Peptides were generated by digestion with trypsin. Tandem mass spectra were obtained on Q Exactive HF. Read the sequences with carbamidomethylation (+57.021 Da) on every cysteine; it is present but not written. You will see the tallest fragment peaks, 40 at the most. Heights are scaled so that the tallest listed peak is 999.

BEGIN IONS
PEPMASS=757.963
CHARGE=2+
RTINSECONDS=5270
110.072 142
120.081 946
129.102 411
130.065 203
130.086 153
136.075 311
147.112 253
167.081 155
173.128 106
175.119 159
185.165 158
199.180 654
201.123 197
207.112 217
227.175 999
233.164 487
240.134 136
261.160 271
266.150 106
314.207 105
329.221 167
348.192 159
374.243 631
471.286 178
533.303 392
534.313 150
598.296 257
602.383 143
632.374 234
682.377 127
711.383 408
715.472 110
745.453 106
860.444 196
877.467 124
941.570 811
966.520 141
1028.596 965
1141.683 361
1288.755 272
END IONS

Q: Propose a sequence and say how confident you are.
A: LLFISPELTQLLK
Conf.: almost certain, 99%
Other candidates: none in contention

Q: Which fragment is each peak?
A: 120.081 -> imm F | 129.102 -> y1-H2O | 130.086 -> y1-NH3 | 147.112 -> y1 | 173.128 -> internal-IS-CO | 199.180 -> a2 | 201.123 -> internal-IS | 227.175 -> b2 | 233.164 -> internal-LF-CO | 261.160 -> internal-LF | 348.192 -> internal-FIS | 374.243 -> b3 | 471.286 -> y8 2+ | 602.383 -> y5 | 682.377 -> internal-PELTQL | 715.472 -> y6 | 941.570 -> y8 | 1028.596 -> y9 | 1141.683 -> y10 | 1288.755 -> y11

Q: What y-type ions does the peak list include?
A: y1, y5, y6, y8, y9, y10 and y11.

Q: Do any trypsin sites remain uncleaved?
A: Zero missed sites.

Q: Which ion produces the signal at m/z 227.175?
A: m/z 227.175, ion b2, the first 2 residues (LL), charge 1+.

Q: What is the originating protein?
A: Ubiquitin-like protease family profile domain-containing protein (100121679, A0A7M7IV45), residues 57 to 69.